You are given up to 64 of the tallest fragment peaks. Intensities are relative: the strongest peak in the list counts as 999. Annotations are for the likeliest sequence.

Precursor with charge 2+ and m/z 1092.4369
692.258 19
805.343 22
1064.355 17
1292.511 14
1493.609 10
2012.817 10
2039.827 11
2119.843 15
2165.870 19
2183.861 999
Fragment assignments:
b7	692.26
b8	805.34
y11	1292.51
y18	2039.83
prec	2183.86
Ranking:
- SGM[Oxidation]GDEVLSDLDDDDADQDR - 60%
- none of these - 40%

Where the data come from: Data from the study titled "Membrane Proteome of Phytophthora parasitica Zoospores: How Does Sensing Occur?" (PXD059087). The sample is from Phytophthora nicotianae. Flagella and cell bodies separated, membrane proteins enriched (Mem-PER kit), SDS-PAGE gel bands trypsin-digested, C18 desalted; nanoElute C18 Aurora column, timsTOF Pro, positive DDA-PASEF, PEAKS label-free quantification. Experimental condition: material: zoospore flagella membrane fraction; time: zoospore stage; medium: V8 liquid medium, then 2% water agar for 7 days, zoospores released in water; extract: membrane-enriched (Mem-PER), SDS-PAGE gel band in-gel tryptic digest. Enzymatic digestion was performed using trypsin. Spectrometer: timsTOF Pro.